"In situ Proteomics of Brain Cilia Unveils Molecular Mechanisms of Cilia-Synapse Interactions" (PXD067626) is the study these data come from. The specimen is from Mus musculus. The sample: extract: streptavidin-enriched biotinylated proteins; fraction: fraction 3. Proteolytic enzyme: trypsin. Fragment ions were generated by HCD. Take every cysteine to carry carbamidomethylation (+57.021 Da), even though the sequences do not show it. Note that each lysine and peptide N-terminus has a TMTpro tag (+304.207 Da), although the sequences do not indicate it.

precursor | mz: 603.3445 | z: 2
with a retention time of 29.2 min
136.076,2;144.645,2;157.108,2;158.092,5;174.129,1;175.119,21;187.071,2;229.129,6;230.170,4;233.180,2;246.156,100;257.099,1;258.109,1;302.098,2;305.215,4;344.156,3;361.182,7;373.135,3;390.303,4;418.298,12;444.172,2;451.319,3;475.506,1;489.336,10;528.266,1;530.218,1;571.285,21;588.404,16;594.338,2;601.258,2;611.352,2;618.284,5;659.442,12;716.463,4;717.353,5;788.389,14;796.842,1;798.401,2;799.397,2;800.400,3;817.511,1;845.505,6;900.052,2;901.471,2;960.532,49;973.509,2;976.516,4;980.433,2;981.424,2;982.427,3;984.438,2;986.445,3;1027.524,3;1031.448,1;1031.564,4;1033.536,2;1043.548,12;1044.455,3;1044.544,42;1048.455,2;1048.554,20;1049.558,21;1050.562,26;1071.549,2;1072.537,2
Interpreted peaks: [(175.119, "y1 +R"), (246.156, "y2 +A"), (361.182, "y3 +D"), (618.284, "y6 +AGE"), (717.353, "y7 +V"), (788.389, "y8 +A"), (418.298, "b1 +L"), (489.336, "b2 +A"), (588.404, "b3 +V"), (659.442, "b4 +A"), (716.463, "b5 +G"), (845.505, "b6 +E"), (960.532, "b7 +D"), (1031.564, "b8 +A"), (157.108, "y1-H2O"), (158.092, "y1-NH3"), (229.129, "y2-NH3"), (344.156, "y3-NH3"), (530.218, "y5-NH3"), (601.258, "y6-NH3"), (390.303, "a1"), (817.511, "a6"), (594.338, "precursor-H2O++"), (187.071, "internal-GE"), (258.109, "internal-AGE"), (302.098, "internal-GED"), (373.135, "internal-AGED"), (305.215, "cleaved tag")]
Matches:
  LAVAGEDAR: 0.99
Modified residues: only the fixed ones | Elemental formula: C45[13C]7H89N13[15N]2O17 | Monoisotopic mass: 1204.6736 Da | Mass error: +0.7 ppm | Bond coverage: 8 of 8 | Protein match: Coronin-7 (Coro7, Q9D2V7) | Organism: Mus musculus